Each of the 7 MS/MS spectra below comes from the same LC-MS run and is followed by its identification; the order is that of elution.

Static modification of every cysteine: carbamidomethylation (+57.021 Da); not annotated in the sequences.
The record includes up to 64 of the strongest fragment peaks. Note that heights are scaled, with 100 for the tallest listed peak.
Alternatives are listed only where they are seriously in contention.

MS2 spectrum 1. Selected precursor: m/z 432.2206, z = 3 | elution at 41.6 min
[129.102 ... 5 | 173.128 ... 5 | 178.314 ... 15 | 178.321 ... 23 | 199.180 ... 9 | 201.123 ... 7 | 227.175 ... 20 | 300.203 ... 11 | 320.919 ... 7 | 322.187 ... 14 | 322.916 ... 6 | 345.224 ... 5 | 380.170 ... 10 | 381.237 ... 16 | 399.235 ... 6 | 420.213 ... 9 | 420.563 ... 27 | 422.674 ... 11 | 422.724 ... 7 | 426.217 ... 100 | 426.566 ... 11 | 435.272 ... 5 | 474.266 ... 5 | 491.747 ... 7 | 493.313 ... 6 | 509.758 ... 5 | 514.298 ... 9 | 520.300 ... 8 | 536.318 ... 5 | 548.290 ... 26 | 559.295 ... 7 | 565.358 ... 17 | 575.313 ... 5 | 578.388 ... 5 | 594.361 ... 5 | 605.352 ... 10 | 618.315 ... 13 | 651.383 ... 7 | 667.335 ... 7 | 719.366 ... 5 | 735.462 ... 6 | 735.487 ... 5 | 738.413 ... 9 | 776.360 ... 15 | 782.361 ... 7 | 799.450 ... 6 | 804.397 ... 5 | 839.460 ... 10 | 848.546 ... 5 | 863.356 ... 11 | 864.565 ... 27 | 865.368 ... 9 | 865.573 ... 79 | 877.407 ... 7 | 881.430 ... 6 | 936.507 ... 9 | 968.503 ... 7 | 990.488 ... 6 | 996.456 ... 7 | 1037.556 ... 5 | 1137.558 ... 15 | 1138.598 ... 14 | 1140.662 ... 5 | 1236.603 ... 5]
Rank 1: KPGDVDM[Oxidation]TIFR (0.99)
Peak annotations: prec-H2O^3 = 426.217, c_7 = 776.360, c_10 = 1137.558, y_2 = 322.187, c_3 = 300.203, b_7^2 = 380.170, c_5 = 514.298, z_4 = 520.300, z_5 = 667.335, z_8 = 996.456, c_8 = 877.407, z_6 = 782.361, z_7 = 881.430, c_9 = 990.488, y_4 = 536.318, y_3 = 435.272

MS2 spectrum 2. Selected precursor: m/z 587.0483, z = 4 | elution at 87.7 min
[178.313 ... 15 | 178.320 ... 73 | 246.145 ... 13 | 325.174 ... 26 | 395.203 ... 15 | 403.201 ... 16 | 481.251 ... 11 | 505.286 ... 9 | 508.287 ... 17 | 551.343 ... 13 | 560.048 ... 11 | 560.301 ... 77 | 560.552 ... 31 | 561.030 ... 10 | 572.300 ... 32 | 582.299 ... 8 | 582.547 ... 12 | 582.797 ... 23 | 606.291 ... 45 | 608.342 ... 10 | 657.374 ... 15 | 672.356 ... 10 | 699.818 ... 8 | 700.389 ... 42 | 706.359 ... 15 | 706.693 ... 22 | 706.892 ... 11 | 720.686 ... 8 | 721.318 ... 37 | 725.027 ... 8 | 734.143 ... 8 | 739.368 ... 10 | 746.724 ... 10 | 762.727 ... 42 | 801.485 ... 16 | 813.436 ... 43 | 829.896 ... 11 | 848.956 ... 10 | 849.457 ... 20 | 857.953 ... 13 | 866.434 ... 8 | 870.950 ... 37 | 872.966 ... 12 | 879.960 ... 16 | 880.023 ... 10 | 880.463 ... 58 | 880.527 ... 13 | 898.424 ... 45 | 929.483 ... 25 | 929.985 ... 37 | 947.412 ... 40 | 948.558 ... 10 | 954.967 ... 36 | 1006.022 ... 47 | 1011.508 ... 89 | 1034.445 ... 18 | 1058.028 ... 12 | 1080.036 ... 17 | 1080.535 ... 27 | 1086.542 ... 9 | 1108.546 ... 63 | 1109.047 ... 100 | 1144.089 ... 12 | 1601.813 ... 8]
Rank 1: IDCVTDEPSIGGHFLHLLHGK (0.99)
Peak annotations: c_20^2 M+1 = 1109.047, c_18^2 = 1011.508, c_20^2 = 1108.546, c_5 = 606.291, c_16^2 = 898.424, z_15^2 = 813.436, z_13^2 = 700.389, c_8 = 947.412, c_6 = 721.318, z_16^2 = 870.950, y_17^2 M+1 = 929.985, c_17^2 = 954.967, c_19^2 M+1 = 1080.535, z_3 = 325.174, y_17^2 = 929.483, prec-NH3^4 = 582.797, y_19^3 M+1 = 706.693, c_9 = 1034.445, c_19^2 = 1080.036, z_7 = 801.485, y_19^3 = 706.359, c_2 = 246.145, z_5 = 551.343, prec-H2O^4 = 582.547, c_15^2 = 829.896, y_11^2 = 608.342, z_8 = 948.558, c_20^3 = 739.368, c_13^2 = 699.818

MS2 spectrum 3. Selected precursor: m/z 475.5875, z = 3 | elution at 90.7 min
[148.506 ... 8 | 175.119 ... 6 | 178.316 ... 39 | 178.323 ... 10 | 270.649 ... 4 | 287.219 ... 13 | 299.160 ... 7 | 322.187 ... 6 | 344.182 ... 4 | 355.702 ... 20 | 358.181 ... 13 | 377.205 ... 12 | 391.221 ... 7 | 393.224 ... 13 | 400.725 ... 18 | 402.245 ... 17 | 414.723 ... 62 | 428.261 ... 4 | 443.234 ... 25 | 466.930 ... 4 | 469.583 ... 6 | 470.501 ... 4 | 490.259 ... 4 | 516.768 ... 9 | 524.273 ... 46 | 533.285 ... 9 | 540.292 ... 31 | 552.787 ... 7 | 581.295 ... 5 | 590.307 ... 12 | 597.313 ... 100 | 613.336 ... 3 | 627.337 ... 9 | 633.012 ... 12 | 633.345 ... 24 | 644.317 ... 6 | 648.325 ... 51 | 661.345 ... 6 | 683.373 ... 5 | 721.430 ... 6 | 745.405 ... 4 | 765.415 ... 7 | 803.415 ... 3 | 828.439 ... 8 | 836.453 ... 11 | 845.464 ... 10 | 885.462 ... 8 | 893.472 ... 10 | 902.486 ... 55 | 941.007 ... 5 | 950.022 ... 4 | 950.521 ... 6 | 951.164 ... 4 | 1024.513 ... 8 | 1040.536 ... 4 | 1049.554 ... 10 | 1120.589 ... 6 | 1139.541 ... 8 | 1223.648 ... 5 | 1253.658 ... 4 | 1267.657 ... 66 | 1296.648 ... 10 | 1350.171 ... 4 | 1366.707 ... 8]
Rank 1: IRDMGAALGFAFR (0.99)
Peak annotations: y_5 = 597.313, c_12 = 1267.657, b_8^2 = 414.723, c_9 = 902.486, z_12^2 = 648.325, z_4 = 524.273, y_4 = 540.292, b_9^2 = 443.234, y_6^2 = 355.702, c_3 = 402.245, y_3 = 393.224, b_7^2 = 358.181, c_2 = 287.219, c_5 = 590.307, z_3 = 377.205, z_8 = 836.453, c_8 = 845.464, c_10 = 1049.554, z_9 = 893.472, z_12+H = 1296.648, c_4 = 533.285, b_10^2 = 516.768, b_8 = 828.439, b_9 = 885.462, z_11 = 1139.541, z_10 = 1024.513, y_5^2 = 299.160, z_7 = 765.415, y_7^2 = 391.221, b_6 = 644.317, c_11 = 1120.589, y_1 = 175.119, y_2 = 322.187, c_6 = 661.345, prec-H2O^3 = 469.583, z_5 = 581.295, y_4^2 = 270.649, y_10 = 1040.536

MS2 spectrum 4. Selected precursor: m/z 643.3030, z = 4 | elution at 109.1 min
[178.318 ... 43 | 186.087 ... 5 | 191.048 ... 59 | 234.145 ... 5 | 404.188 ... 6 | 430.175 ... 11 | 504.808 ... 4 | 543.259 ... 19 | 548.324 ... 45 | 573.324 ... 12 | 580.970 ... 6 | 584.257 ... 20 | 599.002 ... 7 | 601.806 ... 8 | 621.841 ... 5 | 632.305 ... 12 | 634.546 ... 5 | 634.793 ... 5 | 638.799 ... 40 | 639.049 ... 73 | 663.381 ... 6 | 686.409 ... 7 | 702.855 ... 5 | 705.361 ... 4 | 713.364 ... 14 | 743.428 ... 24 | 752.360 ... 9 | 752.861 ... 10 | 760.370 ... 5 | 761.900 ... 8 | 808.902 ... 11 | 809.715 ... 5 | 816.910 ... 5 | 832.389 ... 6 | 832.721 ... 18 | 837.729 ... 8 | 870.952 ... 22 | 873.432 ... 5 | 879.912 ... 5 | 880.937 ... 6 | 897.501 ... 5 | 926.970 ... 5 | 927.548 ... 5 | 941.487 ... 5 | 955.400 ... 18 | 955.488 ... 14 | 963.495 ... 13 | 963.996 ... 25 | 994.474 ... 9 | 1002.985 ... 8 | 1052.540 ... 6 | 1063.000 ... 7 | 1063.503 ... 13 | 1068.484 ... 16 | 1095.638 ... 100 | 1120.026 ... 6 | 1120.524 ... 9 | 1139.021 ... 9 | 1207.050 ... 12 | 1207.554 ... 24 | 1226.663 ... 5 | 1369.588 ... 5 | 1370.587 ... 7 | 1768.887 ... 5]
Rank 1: EWNHDQQLDWYLLQYPEHR (0.99)
Peak annotations: prec-NH3^4 = 639.049, prec-H2O^4 = 638.799, c_18^2 M+1 = 1207.554, c_4 = 584.257, int. QLDW = 543.259, c_7 = 955.400, c_8 = 1068.484, z_16^2 M+1 = 1063.503, c_18^2 = 1207.050, z_12^2 = 808.902, b_3 = 430.175, z_11^2 M+1 = 752.861, z_15^2 = 994.474, z_17^2 M+1 = 1120.524, z_11^2 = 752.360, z_9^2 = 601.806, z_16^2 = 1063.000, c_10 M+1 = 1370.587, y_13^2 = 880.937, z_17^2 = 1120.026, c_10 = 1369.588, y_12^2 = 816.910, y_11^2 = 760.370, c_13^2 = 879.912, y_10^2 = 702.855

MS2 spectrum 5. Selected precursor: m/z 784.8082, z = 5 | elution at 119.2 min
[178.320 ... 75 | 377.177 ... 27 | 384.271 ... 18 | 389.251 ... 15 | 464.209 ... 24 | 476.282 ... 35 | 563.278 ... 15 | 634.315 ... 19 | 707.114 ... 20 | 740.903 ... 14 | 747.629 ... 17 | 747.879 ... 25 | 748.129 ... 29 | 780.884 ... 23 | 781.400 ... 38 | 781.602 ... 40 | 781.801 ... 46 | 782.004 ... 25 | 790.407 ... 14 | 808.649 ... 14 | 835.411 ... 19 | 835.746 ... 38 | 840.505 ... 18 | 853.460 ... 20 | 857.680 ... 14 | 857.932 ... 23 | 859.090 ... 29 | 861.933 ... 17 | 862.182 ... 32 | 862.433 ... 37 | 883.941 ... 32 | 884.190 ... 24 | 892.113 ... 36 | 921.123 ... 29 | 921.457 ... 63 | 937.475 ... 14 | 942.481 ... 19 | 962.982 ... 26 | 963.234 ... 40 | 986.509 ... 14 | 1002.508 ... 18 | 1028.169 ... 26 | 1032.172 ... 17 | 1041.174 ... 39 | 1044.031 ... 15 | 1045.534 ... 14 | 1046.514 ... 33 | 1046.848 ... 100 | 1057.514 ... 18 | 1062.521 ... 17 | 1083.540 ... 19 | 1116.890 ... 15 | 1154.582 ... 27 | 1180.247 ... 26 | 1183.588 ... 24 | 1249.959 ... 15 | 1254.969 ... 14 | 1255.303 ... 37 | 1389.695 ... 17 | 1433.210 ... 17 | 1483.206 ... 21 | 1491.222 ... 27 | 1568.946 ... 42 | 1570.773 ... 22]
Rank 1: RLPQIQSQVEHFGPAHENVIAACGALYQDTLSTLR (0.90)
Peak annotations: prec-NH3^5 M+2 = 781.801, prec-NH3^5 M+1 = 781.602, prec-NH3^5 = 781.400, y_34^3 = 1255.303, y_4 = 476.282, c_31^3 = 1154.582, prec-NH3^5 M+3 = 782.004, c_32^3 = 1183.588, c_15^2 = 853.460, c_3 = 384.271, c_7 = 840.505, c_30^3 = 1116.890, y_3 = 389.251, z_34^3 = 1249.959, c_12^2 = 740.903, c_17^2 = 986.509, c_34^3 = 1254.969

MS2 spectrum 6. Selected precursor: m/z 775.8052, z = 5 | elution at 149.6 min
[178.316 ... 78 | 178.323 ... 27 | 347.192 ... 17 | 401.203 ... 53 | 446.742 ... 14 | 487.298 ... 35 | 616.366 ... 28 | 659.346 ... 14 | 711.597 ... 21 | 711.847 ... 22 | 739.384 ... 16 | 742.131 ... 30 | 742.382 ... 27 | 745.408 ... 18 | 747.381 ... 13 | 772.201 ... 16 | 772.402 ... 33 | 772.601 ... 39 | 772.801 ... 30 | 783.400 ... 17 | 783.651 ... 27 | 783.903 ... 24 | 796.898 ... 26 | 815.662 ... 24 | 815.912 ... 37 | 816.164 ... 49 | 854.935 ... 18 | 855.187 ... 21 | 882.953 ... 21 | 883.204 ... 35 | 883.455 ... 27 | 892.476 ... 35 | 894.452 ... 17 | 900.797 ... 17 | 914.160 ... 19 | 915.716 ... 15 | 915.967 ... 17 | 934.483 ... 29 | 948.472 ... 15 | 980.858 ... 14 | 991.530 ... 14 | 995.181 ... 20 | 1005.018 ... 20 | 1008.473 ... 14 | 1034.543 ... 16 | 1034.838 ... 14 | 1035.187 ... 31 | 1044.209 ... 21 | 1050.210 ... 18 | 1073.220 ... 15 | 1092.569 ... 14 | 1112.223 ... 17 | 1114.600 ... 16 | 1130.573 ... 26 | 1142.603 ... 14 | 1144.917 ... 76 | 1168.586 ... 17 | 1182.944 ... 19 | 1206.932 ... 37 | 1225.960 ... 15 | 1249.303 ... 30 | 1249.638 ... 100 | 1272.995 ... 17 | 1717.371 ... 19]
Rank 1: LKNNDGSFDELKVDGVFIAIGHTPNTSLFEGVLEAK (0.90)
Peak annotations: c_35^3 M+1 = 1249.638, c_32^3 = 1144.917, prec-NH3^5 M+1 = 772.601, y_8 = 892.476, c_4 = 487.298, prec-NH3^5 = 772.402, c_35^3 = 1249.303, prec-NH3^5 M+2 = 772.801, z_18^2 = 934.483, y_6 = 616.366, z_32^3 = 1130.573, c_14^2 = 796.898, b_28^3 = 995.181, c_18^2 = 1005.018, y_7 = 745.408, z_33^3 = 1168.586, y_3 = 347.192, c_13^2 = 739.384, prec-H2O^5 = 772.201, c_17^2 = 948.472, z_30^3 = 1073.220, y_8^2 = 446.742, c_6 = 659.346, z_22^2 = 1142.603, c_9 = 1008.473

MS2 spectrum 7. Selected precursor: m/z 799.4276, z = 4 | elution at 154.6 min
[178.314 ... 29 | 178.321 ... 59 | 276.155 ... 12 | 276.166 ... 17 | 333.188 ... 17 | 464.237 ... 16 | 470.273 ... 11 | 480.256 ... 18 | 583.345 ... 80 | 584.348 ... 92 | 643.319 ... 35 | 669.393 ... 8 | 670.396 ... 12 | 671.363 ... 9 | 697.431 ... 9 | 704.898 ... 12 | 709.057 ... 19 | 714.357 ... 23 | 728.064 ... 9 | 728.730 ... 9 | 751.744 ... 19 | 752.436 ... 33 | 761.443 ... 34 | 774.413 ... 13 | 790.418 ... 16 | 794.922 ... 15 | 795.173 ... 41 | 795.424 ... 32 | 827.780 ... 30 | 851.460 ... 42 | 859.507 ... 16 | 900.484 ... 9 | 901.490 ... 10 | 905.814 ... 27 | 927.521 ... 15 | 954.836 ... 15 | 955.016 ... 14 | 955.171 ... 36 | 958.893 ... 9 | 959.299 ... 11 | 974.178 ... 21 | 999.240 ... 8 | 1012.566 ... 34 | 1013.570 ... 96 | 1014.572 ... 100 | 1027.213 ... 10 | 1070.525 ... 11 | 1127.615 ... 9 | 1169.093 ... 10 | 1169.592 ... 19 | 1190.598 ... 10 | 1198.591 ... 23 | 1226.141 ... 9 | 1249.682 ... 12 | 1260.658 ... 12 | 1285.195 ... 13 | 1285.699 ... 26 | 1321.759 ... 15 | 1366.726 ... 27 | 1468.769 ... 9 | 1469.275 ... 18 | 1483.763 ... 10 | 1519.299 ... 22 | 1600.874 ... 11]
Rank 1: TLLLAGCLNHGHEILAAQVLGADLAYFGTR (0.90)
Peak annotations: b_25^3 = 851.460, prec-NH3^4 = 795.173, b_27^3 M+1 = 955.171, y_5 = 643.319, prec-NH3^4 M+1 = 795.424, b_24^3 = 827.780, b_26^3 = 905.814, c_26^2 = 1366.726, c_25^2 M+1 = 1285.699, y_6 = 714.357, c_29^2 = 1519.299, b_20^3 = 709.057, b_22^3 = 751.744, z_22^2 M+1 = 1169.592, c_28^2 M+1 = 1469.275, y_4 = 480.256, y_2 = 276.166, y_3 = 333.188, c_8 = 859.507, z_4 = 464.237, b_27^3 = 954.836, prec-H2O^4 = 794.922, c_25^2 = 1285.195, c_24^2 = 1249.682, y_10 = 1070.525, z_22^2 = 1169.093, c_17^2 = 901.490, c_28^2 = 1468.769, b_19^3 = 671.363, b_21^3 = 728.064

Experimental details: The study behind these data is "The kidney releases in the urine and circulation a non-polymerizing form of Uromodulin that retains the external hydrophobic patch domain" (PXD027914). The sample: organism: Homo sapiens; method: Orbitrap Fusion Lumos, trypsin digest, EThcD. Proteolysis was carried out with trypsin. Dissociation method: EThcD.